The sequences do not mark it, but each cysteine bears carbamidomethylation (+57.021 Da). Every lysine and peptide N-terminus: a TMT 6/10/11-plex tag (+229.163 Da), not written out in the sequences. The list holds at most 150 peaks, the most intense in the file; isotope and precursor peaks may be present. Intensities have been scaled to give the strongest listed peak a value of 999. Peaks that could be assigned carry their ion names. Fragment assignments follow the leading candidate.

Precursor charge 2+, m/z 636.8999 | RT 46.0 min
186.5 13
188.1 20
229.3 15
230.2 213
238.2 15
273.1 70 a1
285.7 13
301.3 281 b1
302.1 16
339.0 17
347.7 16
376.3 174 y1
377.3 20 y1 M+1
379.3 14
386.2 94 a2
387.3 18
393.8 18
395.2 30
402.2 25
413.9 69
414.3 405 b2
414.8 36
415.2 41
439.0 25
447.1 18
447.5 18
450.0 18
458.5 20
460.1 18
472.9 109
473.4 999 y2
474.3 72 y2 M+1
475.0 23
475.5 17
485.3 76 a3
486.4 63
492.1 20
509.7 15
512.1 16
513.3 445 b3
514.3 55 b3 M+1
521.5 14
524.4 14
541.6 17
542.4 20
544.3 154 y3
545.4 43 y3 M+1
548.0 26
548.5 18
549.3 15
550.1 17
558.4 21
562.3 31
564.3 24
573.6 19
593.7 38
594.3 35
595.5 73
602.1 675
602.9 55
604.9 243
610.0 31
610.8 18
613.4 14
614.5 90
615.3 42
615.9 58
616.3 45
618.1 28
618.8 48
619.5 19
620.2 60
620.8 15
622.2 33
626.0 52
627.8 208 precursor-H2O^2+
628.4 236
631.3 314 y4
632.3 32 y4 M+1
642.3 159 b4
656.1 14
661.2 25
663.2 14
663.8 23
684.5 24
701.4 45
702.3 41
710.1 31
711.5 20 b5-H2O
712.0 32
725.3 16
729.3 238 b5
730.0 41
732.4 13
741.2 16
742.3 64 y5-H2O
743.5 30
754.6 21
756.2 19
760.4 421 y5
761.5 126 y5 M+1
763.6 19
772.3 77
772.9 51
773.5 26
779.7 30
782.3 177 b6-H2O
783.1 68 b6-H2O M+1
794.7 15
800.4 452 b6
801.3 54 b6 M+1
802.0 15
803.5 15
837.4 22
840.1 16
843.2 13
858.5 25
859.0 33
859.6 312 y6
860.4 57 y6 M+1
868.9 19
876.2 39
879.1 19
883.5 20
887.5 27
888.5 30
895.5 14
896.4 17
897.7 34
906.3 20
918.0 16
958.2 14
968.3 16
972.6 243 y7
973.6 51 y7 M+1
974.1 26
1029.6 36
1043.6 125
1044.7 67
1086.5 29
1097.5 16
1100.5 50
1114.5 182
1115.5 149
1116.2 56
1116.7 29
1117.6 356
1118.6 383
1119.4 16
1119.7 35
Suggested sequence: ALVESAPK
Assignment confidence: 0.99
Modifications: only the fixed ones; Chemical formula: C52[13C]8H103N11[15N]2O16; Calculated monoisotopic mass: 1271.7855 Da; Precursor mass error: -0.2 ppm; Bonds covered: 7 of 7; Protein: 50S ribosomal protein L7/L12 (rpl12, B1X4C6); Precursor neutral mass: 1271.785 Da

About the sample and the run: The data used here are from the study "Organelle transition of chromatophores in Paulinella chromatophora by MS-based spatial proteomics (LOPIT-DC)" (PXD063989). Species: Paulinella chromatophora. The sample: material: cells; channels: 10 differential centrifugation fractions plus whole cell lysate. The protease used was trypsin. Fragmentation was carried out by CID, with Orbitrap Fusion Lumos as the instrument. The fragment scans are low resolution (about ±0.5 m/z).